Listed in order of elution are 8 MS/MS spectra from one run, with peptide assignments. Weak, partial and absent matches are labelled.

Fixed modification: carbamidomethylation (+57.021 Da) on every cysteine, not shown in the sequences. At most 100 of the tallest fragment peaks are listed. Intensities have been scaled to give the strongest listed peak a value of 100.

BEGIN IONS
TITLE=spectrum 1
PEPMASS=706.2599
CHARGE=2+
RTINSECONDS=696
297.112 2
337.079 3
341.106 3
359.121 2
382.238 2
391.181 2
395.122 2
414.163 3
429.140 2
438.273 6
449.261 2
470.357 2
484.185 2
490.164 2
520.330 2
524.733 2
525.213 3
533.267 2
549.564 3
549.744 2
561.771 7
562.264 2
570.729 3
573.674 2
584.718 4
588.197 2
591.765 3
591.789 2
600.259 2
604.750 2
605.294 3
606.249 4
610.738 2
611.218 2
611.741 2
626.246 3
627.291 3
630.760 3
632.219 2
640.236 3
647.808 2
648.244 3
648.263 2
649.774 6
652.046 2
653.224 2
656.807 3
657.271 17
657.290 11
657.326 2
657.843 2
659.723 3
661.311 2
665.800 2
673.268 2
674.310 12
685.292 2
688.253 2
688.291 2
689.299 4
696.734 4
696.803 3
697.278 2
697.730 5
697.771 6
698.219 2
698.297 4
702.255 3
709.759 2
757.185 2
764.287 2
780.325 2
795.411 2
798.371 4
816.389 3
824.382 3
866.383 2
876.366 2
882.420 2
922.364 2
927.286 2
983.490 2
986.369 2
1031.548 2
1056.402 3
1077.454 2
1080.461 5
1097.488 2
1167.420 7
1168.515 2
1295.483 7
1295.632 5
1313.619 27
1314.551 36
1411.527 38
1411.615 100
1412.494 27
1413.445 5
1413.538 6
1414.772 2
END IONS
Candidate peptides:
- DQDMYSDKS(+79.97)DK	medium
- DQDMYS(+79.97)DKSDK	very low
Fragment annotation, taking the likeliest candidate: 341.106 (b_3-18), 359.121 (b_3), 429.140 (y_3), 490.164 (b_4), 584.718 (y_9(2+)), 640.236 (y_10-17(2+)), 653.224 (b_5), 657.271 (parent-98(2+)), 661.311 (y_6-98), 824.382 (y_7-98), 922.364 (y_7), 1167.420 (b_10-98)

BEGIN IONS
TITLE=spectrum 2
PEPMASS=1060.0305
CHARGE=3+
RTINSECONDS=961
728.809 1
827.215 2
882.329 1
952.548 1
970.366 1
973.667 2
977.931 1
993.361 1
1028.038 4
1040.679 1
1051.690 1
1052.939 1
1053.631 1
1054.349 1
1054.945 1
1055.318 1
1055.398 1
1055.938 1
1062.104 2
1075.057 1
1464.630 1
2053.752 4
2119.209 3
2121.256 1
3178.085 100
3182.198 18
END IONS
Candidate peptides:
- DS(+79.97)GNNSGDQATEEEEGGYSCGTAESHDS(+79.97)K	very low
- DS(+79.97)GNNSGDQATEEEEGGYSCGTAES(+79.97)HDSK	very low
- DSGNNS(+79.97)GDQATEEEEGGYSCGTAESHDS(+79.97)K	very low
- DSGNNS(+79.97)GDQATEEEEGGYSCGTAES(+79.97)HDSK	very low
Fragment annotation, taking the likeliest candidate: 827.215 (b_8), 993.361 (y_9-18), 1054.349 (parent-17(3+)), 3178.085 (parent)

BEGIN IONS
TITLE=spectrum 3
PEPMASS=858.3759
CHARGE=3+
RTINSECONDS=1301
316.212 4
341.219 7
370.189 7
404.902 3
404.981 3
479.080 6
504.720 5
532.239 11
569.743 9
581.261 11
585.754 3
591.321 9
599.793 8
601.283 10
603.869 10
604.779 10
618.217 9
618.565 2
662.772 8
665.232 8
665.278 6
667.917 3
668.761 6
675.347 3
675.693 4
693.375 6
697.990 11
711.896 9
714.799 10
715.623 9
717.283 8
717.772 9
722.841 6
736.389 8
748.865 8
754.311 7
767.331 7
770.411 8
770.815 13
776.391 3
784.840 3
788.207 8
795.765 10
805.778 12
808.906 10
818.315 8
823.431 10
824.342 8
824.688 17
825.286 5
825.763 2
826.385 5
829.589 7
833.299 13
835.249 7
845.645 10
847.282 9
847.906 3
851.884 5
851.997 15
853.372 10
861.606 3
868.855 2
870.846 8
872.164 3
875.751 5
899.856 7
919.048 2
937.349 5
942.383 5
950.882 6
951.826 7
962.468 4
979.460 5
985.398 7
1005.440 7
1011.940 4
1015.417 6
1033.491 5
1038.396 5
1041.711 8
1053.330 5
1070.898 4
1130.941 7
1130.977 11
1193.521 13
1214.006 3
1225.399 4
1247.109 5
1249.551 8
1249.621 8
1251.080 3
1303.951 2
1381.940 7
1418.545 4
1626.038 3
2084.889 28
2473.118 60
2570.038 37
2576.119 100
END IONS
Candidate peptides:
- RRASWAS(+79.97)ENGETDAEGTQMTPAK	low
- RRAS(+79.97)WASENGETDAEGTQMTPAK	low
Fragment annotation, taking the likeliest candidate: 569.743 (b_9(2+)), 662.772 (b_11(2+)), 675.347 (y_6), 770.815 (b_13(2+)), 776.391 (y_7), 870.846 (b_15(2+)), 962.468 (y_9), 1033.491 (y_10), 1130.941 (y_21(2+)), 1214.006 (b_22(2+)), 1249.551 (y_12)

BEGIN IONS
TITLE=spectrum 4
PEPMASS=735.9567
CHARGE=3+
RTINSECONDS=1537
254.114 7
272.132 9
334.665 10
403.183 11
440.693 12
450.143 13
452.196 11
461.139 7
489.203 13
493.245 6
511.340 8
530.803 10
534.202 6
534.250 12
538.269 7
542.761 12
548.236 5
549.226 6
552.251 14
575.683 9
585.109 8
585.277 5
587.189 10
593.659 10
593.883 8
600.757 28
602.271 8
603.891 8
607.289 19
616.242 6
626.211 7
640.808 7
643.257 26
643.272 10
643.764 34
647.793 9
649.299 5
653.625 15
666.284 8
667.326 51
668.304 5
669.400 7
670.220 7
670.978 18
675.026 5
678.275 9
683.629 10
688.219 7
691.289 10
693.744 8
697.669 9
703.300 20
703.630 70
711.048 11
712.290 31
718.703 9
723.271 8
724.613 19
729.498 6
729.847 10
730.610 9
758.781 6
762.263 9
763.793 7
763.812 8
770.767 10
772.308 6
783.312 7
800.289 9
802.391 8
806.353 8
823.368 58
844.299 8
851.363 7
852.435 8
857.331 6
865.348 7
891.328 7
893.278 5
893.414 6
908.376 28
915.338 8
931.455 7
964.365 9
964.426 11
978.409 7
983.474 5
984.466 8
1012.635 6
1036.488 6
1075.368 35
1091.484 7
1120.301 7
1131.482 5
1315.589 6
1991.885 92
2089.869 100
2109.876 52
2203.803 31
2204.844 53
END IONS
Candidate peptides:
- HNSNITSS(+79.97)PLS(+79.97)GDENNMTK	medium
- HNSNITS(+79.97)SPLS(+79.97)GDENNMTK	very low
Fragment annotation, taking the likeliest candidate: 489.203 (y_9-98(2+)), 493.245 (y_4), 600.757 (b_11-98(2+)), 607.289 (y_5), 643.257 (y_11(2+)), 643.764 (y_11(2+)+i), 649.299 (b_6-18), 667.326 (b_6), 703.300 (parent-98(3+)), 800.289 (b_14(2+)), 823.368 (b_8-98), 851.363 (y_7), 865.348 (b_16-98(2+)), 908.376 (y_8), 1075.368 (y_9), 1131.482 (b_10)

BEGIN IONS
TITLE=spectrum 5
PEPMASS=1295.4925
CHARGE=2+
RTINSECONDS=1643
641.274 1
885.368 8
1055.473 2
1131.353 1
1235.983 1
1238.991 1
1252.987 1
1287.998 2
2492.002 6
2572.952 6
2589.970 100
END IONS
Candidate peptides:
- QASASY(+79.97)DSEEEEEGLPM(+15.99)SYDEK	very low
- QASASYDS(+79.97)EEEEEGLPM(+15.99)SYDEK	very low
- QASAS(+79.97)YDSEEEEEGLPM(+15.99)SYDEK	very low
- QAS(+79.97)ASYDSEEEEEGLPM(+15.99)SYDEK	very low
Fragment annotation, taking the likeliest candidate: 641.274 (y_5), 885.368 (y_7), 1055.473 (y_9), 1131.353 (b_10-17), 2589.970 (parent)

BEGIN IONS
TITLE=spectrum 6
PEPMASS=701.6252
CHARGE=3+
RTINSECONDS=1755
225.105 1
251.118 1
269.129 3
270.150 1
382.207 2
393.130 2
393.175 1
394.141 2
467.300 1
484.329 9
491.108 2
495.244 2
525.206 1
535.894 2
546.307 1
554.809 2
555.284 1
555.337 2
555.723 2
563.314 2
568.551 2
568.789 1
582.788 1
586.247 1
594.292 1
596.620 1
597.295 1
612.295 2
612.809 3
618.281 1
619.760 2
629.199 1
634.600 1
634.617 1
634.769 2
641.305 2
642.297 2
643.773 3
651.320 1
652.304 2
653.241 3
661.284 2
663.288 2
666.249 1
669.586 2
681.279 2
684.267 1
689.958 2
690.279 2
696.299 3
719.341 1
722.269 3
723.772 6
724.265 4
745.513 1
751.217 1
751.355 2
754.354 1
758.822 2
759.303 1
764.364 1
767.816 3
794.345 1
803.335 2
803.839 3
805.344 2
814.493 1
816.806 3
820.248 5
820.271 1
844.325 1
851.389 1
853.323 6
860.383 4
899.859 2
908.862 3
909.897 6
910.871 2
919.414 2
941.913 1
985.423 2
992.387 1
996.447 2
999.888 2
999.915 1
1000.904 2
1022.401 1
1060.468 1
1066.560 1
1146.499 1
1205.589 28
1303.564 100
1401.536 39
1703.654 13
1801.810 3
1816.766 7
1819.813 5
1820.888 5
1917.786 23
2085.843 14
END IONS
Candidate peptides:
- NATLAWDSSHSS(+79.97)IQNS(+79.97)PK	low
- NATLAWDSSHS(+79.97)SIQNS(+79.97)PK	very low
- NATLAWDSS(+79.97)HSSIQNS(+79.97)PK	very low
- NATLAWDS(+79.97)SHSSIQNS(+79.97)PK	very low
Fragment annotation, taking the likeliest candidate: 269.129 (b_3-18), 382.207 (b_4-18), 394.141 (y_3-17), 525.206 (y_4), 555.284 (y_5-98), 666.249 (y_11(2+)), 723.772 (y_12(2+)), 754.354 (b_7-18), 767.816 (y_13-98(2+)), 803.335 (y_14-98(2+)), 803.839 (y_14-98(2+)+i), 816.806 (y_13(2+)), 899.859 (y_15-18(2+)), 908.862 (y_15(2+)), 1146.499 (y_10-98), 1703.654 (y_14), 1816.766 (y_15), 1819.813 (y_16-98), 1917.786 (y_16)

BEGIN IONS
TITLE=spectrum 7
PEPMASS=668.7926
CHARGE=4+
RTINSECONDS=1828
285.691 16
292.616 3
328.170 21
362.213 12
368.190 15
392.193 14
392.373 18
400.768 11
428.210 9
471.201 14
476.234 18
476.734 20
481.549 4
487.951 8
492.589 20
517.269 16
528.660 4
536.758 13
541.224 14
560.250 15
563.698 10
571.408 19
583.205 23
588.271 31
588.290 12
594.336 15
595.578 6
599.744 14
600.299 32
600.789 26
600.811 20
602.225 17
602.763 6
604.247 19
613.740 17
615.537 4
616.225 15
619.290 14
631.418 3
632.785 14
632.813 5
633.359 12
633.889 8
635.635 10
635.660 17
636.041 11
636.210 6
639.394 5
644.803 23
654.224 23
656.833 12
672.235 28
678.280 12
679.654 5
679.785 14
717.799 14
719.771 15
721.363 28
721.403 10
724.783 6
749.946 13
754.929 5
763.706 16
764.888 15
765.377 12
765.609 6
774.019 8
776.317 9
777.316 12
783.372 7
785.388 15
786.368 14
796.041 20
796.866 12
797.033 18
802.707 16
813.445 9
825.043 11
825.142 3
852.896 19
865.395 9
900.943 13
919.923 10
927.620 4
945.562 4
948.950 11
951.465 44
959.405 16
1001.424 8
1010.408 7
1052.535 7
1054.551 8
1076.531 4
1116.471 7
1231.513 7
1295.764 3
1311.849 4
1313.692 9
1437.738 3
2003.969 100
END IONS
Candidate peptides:
- TSS(+79.97)PRS(+79.97)PPSSSEIFTPAHEENVR	very low
- TS(+79.97)SPRS(+79.97)PPSSSEIFTPAHEENVR	very low
- T(+79.97)SSPRS(+79.97)PPSSSEIFTPAHEENVR	very low
- TS(+79.97)S(+79.97)PRSPPSSSEIFTPAHEENVR	very low
Fragment annotation, taking the likeliest candidate: 392.193 (y_6(2+)), 476.234 (y_8(2+)), 476.734 (y_8(2+)+i), 517.269 (y_4), 563.698 (b_10-18(2+)), 600.299 (y_10(2+)), 616.225 (b_11(2+)), 656.833 (y_11(2+)), 672.235 (b_12-17(2+)), 678.280 (int. PAHEEN), 721.363 (y_12(2+)), 764.888 (y_13(2+)), 765.377 (y_6-18), 783.372 (y_6), 948.950 (y_17(2+)), 951.465 (y_8), 959.405 (b_9-98)

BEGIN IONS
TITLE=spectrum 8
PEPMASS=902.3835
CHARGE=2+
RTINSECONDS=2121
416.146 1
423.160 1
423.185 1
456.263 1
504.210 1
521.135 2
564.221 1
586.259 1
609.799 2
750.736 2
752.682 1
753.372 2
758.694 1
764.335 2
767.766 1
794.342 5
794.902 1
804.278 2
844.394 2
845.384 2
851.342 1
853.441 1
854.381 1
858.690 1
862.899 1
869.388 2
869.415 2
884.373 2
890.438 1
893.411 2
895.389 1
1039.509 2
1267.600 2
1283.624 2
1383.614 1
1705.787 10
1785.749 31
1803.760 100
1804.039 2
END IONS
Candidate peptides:
- ESHS(+79.97)PFGLDSFNSTAK	fairly high
Fragment annotation: 423.160 (b_4-98), 521.135 (b_4), 794.342 (y_14(2+)), 804.278 (b_7-18), 869.388 (y_8), 1039.509 (y_10), 1283.624 (y_12), 1803.760 (parent)

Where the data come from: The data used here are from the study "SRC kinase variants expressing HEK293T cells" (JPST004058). Sample source (organism): Homo sapiens. Sample conditions: strain: HEK293T; material: cell lysate; extract: TiO2 phosphopeptide enrichment; genotype: GFP only (control). Digestion protease: trypsin.